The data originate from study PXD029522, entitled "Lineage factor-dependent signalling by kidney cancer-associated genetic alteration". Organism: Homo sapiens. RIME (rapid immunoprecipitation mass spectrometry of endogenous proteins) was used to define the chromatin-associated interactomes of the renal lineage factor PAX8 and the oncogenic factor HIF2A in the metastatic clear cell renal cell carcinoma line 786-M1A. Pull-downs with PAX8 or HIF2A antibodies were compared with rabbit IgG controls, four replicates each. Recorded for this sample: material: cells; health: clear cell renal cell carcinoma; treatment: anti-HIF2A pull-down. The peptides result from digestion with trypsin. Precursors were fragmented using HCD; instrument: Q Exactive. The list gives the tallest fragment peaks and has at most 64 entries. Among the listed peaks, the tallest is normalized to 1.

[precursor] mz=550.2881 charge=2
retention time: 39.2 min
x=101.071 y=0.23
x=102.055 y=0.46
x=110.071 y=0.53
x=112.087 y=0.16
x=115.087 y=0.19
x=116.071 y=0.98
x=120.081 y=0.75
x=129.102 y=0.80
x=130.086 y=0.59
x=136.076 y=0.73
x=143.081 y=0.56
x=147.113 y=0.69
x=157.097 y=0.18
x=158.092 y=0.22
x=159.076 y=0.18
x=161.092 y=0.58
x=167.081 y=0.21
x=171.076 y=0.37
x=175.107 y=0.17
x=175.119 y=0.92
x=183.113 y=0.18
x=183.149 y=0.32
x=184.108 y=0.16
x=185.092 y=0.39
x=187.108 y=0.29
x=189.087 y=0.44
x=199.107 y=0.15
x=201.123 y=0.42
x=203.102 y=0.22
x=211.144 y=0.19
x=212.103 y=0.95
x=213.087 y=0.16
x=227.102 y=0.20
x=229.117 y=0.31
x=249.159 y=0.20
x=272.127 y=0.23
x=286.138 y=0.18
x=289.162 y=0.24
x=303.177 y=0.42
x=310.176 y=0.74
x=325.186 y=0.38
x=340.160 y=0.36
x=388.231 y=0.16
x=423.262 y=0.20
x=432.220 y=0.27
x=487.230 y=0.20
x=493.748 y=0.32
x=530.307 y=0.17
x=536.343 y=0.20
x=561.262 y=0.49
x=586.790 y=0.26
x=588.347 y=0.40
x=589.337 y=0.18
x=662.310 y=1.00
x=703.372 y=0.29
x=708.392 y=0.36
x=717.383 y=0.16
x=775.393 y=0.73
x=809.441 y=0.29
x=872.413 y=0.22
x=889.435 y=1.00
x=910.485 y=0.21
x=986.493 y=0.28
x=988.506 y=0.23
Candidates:
#1 LPNLTEEQR [99%]
Molecular formula: C46H78N14O17 | Calculated mass: 1098.5669 Da | Matched intensity: 32% | Protein: Immunoglobulin G-binding protein A (spa, P38507) | Taxon: Staphylococcus aureus | Measured neutral mass: 1098.562 Da
Assigned peaks: 175.119 -> y1, 303.177 -> y2, 432.220 -> y3, 561.262 -> y4, 662.310 -> y5, 775.393 -> y6, 889.435 -> y7, 986.493 -> y8, 493.748 -> y8^2, 211.144 -> b2, 325.186 -> b3, 158.092 -> y1-NH3, 272.127 -> y4-H2O^2, 872.413 -> y7-NH3, 183.149 -> a2, 101.071 -> imm Q, 102.055 -> imm E, 112.087 -> imm R-NH3